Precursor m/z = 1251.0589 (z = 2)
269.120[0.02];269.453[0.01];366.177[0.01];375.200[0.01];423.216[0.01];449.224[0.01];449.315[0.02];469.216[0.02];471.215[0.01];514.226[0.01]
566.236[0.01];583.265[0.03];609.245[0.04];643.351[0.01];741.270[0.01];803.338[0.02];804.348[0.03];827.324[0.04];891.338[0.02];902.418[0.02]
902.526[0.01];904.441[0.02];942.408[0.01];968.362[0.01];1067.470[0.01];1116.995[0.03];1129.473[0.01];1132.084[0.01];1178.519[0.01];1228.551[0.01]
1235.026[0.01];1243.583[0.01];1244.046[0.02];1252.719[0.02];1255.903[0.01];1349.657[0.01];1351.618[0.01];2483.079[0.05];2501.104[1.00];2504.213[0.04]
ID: MHSINGYVYGNLPDLSMC[Carbamidomethyl]MGNK (prob. 90%)
Modifications: carbamidomethylation on C18; Monoisotopic mass: 2500.1007 Da; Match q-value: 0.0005
Peak labels: 449.22 is y_4, 609.25 is y_5, 827.32 is y_7, 1117.00 is y_20^2, 469.22 is b_4, 583.27 is b_5, 803.34 is b_7, 902.42 is b_8, 1349.66 is b_12, 566.24 is b_5-17, 2501.10 is p

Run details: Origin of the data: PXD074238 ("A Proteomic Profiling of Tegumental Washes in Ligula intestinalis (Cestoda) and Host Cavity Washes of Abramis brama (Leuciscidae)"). Sample details: extract: PBS wash with protease inhibitors. Proteins were digested with trypsin. The spectra were recorded on timsTOF Pro.